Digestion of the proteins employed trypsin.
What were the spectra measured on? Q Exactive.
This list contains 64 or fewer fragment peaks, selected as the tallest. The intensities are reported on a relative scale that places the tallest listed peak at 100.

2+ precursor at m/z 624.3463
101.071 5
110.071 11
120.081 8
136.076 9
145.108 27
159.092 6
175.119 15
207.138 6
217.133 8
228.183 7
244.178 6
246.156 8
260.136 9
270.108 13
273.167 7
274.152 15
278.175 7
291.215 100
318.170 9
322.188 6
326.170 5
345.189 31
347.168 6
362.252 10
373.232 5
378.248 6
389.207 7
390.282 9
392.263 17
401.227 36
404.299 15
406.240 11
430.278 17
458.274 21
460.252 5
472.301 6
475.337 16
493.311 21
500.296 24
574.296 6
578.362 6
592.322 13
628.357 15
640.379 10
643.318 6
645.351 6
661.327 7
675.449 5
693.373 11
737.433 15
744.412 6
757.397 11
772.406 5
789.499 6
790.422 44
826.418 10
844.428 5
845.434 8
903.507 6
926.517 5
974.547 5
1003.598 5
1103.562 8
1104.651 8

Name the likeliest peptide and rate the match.
(itraq4)-EALPTWDK(itraq4)
How sure: very high

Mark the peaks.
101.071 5 unassigned
110.071 11 unassigned
120.081 8 unassigned
136.076 9 unassigned
145.108 27 whole tag
159.092 6 immonium W
175.119 15 unassigned
207.138 6 unassigned
217.133 8 unassigned
228.183 7 unassigned
244.178 6 unassigned
246.156 8 a(1)
260.136 9 unassigned
270.108 13 unassigned
273.167 7 unassigned
274.152 15 b(1)
278.175 7 unassigned
291.215 100 y(1)
318.170 9 unassigned
322.188 6 unassigned
326.170 5 unassigned
345.189 31 b(2)
347.168 6 unassigned
362.252 10 unassigned
373.232 5 unassigned
378.248 6 unassigned
389.207 7 unassigned
390.282 9 unassigned
392.263 17 unassigned
401.227 36 unassigned
404.299 15 unassigned
406.240 11 y(2)
430.278 17 a(3)
458.274 21 b(3)
460.252 5 unassigned
472.301 6 unassigned
475.337 16 unassigned
493.311 21 unassigned
500.296 24 unassigned
574.296 6 unassigned
578.362 6 unassigned
592.322 13 y(3)
628.357 15 unassigned
640.379 10 unassigned
643.318 6 unassigned
645.351 6 unassigned
661.327 7 unassigned
675.449 5 unassigned
693.373 11 y(4)
737.433 15 unassigned
744.412 6 unassigned
757.397 11 unassigned
772.406 5 y(5)-H2O
789.499 6 unassigned
790.422 44 y(5)
826.418 10 unassigned
844.428 5 unassigned
845.434 8 unassigned
903.507 6 y(6)
926.517 5 unassigned
974.547 5 y(7)
1003.598 5 unassigned
1103.562 8 unassigned
1104.651 8 unassigned